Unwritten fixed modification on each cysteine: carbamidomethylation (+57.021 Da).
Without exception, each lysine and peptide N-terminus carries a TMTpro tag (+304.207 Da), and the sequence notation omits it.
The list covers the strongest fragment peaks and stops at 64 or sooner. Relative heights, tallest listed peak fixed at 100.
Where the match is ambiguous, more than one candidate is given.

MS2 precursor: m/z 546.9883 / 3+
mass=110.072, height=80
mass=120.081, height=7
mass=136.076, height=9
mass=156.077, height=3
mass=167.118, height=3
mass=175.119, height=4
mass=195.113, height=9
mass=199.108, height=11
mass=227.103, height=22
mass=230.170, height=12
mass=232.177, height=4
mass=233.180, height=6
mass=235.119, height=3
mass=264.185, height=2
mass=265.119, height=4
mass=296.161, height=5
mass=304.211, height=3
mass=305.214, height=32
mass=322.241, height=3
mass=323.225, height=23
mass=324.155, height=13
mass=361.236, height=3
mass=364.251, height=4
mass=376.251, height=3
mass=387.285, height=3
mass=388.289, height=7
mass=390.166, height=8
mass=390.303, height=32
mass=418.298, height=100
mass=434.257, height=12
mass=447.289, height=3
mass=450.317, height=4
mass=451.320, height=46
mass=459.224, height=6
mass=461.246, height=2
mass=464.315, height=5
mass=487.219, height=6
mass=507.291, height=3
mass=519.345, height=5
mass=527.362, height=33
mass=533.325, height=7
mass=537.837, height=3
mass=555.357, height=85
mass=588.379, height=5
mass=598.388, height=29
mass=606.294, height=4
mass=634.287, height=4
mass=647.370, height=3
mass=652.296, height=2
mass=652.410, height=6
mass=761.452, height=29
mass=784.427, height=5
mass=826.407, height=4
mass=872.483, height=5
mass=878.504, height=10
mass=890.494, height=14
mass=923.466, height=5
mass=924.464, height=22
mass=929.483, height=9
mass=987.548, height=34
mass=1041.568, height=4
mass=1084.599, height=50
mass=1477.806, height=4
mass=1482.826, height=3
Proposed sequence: IHPPEYFK [0.99]
Theoretical neutral mass: 1637.9427 Da
Precursor error: +0.3 ppm
Order not shown by the fragments: none
Peaks accounted for:
| m/z | ion |
|---|---|
| 110.072 | imm(H) |
| 120.081 | imm(F) |
| 136.076 | imm(Y) |
| 167.118 | int(PP-CO) |
| 195.113 | int(PP) |
| 199.108 | int(PE-CO) |
| 227.103 | int(PE) |
| 235.119 | int(HP) |
| 305.214 | tag ion |
| 324.155 | int(PPE) |
| 390.166 | int(PEY) |
| 390.303 | a1 |
| 418.298 | b1 |
| 451.320 | y1 |
| 487.219 | int(PPEY) |
| 527.362 | a2 |
| 555.357 | b2 |
| 598.388 | y2 |
| 634.287 | int(PPEYF) |
| 652.410 | b3 |
| 761.452 | y3 |
| 872.483 | y4-H2O |
| 878.504 | b5 |
| 890.494 | y4 |
| 987.548 | y5 |
| 1041.568 | b6 |
| 1084.599 | y6 |

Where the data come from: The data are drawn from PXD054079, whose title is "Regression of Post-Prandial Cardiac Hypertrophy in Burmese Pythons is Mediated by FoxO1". Organism: Python bivittatus. Experimental condition: material: heart ventricle tissue; mixed: pooled feeding timepoints (TMT multiplex). Enzyme used for proteolysis: trypsin. The experiment used Q Exactive HF-X as its mass spectrometer. These are deconvoluted peaks, so an ion of higher charge, the precursor included, can appear at its 1+ m/z.